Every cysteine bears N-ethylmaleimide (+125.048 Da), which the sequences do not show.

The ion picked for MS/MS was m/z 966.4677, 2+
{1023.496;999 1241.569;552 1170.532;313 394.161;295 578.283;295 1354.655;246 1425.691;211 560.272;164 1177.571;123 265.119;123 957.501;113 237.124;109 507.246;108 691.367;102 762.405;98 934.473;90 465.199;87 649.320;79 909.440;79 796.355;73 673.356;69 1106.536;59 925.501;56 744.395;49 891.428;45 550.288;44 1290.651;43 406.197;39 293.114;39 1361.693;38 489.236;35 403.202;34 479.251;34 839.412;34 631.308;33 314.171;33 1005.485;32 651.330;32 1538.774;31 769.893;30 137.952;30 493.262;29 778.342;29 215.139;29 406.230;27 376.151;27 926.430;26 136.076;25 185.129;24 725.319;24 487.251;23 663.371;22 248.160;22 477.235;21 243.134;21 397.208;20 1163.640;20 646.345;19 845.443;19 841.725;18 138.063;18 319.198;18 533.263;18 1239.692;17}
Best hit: TYEIAIAM(+15.99)PSSTASSSATK
Confidence: 0.99
Other contenders: nothing close
Modifications: oxidation on M8 | Chemical formula: C81H134N20O32S | Calculated mass: 1930.9194 Da | Protein: choline-phosphate cytidylyltransferase (Pcyt1, Q7K4C7) | Species: Drosophila melanogaster | Precursor neutral mass: 1930.921 Da | Order taken from the database: T1-Y2, P9-S10, S11-T12, A13-S14, T18-K19
Assignments: 1023.496 is y11; 1241.569 is y13; 1170.532 is y12; 394.161 is b3; 578.283 is b5; 1354.655 is y14; 1425.691 is y15; 560.272 is b5-H2O; 1177.571 is y13-CH4SO; 265.119 is b2; 237.124 is a2; 507.246 is b4; 691.367 is b6; 762.405 is b7; 934.473 is p-CH4SO++; 909.440 is b8; 673.356 is b6-H2O; 1106.536 is y12-CH4SO; 744.395 is b7-H2O; 891.428 is b8-H2O; 550.288 is a5; 1290.651 is y14-CH4SO; 406.197 is int. YEI; 293.114 is int. YE; 1361.693 is y15-CH4SO; 489.236 is b4-H2O; 403.202 is int. AIAM(+15.99); 479.251 is a4; 839.412 is y9; 314.171 is int. EIA; 1005.485 is y11-H2O; 651.330 is y7; 1538.774 is y16; 769.893 is y16++; 493.262 is y5; 215.139 is int. EI-CO; 406.230 is y4; 376.151 is b3-H2O; 136.076 is Imm-Y; 185.129 is int. IA; 663.371 is a6; 248.160 is y2; 477.235 is int. YEIA; 243.134 is int. EI; 845.443 is b8-CH4SO; 319.198 is y3

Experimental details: The origin of the sample is Drosophila melanogaster. The sample: strain: S2R+; material: cells; silac mix: Hakai knockdown (heavy) vs lacZ control knockdown (light), forward. Cleaved with trypsin. Run on Q Exactive Plus, fragmented with HCD.